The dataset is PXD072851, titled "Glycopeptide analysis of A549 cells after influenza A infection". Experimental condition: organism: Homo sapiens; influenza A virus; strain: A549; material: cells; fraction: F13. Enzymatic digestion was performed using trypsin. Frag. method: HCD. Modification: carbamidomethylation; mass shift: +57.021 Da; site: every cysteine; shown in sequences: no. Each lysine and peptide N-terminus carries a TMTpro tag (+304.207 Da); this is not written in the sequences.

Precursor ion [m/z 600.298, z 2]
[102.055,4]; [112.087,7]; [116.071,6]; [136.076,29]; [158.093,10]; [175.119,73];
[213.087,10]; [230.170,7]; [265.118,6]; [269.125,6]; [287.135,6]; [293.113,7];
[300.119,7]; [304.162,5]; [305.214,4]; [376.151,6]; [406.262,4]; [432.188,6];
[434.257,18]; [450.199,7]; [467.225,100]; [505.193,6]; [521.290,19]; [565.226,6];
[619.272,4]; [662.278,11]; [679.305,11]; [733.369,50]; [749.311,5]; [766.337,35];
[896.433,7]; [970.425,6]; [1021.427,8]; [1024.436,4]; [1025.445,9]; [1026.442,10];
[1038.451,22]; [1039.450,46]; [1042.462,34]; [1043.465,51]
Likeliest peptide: ESPDYER, probability 99%
Modifications: only the fixed ones | Monoisotopic mass: 1198.5791 Da | Intensity explained: 67% | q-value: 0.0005 | From protein: Aldehyde dehydrogenase family 3 member A2 (ALDH3A2, P51648) | Species: Homo sapiens | Precursor neutral mass: 1198.581 Da | Order taken from the database: P3-D4
Ions assigned: 102.055 -> imm E, 112.087 -> imm R-NH3, 136.076 -> imm Y, 158.093 -> y1-NH3, 175.119 -> y1, 213.087 -> internal-PD, 265.118 -> internal-YE-CO, 287.135 -> y2-NH3, 293.113 -> internal-YE, 300.119 -> internal-SPD, 304.162 -> y2, 305.214 -> cleaved tag, 376.151 -> internal-PDY, 406.262 -> a1, 434.257 -> b1, 450.199 -> y3-NH3, 467.225 -> y3, 505.193 -> internal-PDYE, 521.290 -> b2, 565.226 -> y4-NH3, 662.278 -> y5-NH3, 679.305 -> y5, 733.369 -> b4, 749.311 -> y6-NH3, 766.337 -> y6, 896.433 -> b5